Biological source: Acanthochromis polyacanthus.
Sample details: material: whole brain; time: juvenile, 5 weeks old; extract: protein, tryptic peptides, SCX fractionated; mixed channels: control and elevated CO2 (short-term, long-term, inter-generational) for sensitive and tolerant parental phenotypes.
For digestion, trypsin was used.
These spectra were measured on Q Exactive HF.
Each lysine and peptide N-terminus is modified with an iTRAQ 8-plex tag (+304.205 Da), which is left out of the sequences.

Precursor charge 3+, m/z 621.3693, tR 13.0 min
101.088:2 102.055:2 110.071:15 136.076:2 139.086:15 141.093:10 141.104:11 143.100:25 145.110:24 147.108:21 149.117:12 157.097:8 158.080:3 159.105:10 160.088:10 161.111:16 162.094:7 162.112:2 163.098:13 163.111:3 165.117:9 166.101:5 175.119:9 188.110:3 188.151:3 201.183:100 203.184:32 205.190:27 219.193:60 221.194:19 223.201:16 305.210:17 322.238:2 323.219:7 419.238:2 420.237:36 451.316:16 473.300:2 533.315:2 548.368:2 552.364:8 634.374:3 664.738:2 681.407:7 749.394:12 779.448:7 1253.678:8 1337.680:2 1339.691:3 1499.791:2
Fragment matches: 420.237: b1, 305.210: whole tag, 451.316: y1, 749.394: b4, 552.364: y2, 681.407: y3, 634.374: b3, 533.315: b2, 102.055: immonium E
Interpretation: DLTDKETK (0.90)
Mods: only the fixed ones
Elemental formula: C60[13C]21H140N19[15N]3O26
Bond coverage: 7 of 7
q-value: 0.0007
Protein's organism: Acanthochromis polyacanthus
Order not shown by the fragments: none